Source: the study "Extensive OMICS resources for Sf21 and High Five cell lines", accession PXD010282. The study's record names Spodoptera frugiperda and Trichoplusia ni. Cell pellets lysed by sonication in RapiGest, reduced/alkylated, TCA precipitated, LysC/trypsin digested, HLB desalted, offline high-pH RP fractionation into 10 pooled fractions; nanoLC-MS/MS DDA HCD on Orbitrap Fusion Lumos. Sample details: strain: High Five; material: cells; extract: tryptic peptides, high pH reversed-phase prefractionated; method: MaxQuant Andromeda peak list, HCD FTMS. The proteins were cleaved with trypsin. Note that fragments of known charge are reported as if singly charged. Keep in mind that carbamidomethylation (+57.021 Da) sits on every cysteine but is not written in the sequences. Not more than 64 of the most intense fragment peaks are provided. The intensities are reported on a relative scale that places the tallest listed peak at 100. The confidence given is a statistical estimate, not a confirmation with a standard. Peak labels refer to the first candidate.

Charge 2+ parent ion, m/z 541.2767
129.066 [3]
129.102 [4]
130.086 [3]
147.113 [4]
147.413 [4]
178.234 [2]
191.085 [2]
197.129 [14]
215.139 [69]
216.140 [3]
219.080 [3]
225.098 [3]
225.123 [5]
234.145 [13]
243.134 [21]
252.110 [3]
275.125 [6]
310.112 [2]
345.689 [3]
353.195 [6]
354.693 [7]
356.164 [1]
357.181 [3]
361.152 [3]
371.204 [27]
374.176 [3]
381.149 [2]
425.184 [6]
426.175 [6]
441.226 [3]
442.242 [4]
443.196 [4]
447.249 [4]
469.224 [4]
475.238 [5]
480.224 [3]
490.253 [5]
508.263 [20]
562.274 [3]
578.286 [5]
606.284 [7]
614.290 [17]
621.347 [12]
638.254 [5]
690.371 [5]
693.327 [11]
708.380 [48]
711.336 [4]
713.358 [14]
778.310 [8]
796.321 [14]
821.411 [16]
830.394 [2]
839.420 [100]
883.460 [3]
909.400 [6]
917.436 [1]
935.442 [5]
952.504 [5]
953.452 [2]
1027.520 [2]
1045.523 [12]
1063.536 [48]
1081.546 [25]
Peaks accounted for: y1 +K (147.113) | y2 +S (234.145) | y3 +H (371.204) | y4 +H (508.263) | y5 +L (621.347) | y6 +S (708.380) | y6++ (354.693) | y7 +M (839.420) | y8 +I (952.504) | b2 +EI (243.134) | b3 +M (374.176) | b8 (935.442) | y1-H2O (129.102) | y1-NH3 (130.086) | y3-H2O (353.195) | y4-H2O (490.253) | y6-H2O (690.371) | y6-H2O++ (345.689) | y7-H2O (821.411) | b2-H2O (225.123) | b3-H2O (356.164) | b4-H2O (443.196) | b7-H2O (830.394) | b8-H2O (917.436) | a2 (215.139) | p (1081.546) | internal MS-CO (191.085) | internal MS (219.080) | internal HS (225.098) | internal HH (275.125) | internal MSLH (469.224)
Peptide: EIMSLHHSK
Estimated confidence: 99%
Not ruled out: n/a
Chemical formula: C46H76N14O14S | Monoisotopic mass: 1080.5386 Da | Error: +0.2 ppm | Matched intensity: 65% | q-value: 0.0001 | Neutral mass: 1080.539 Da | Residues whose order the peaks leave open: none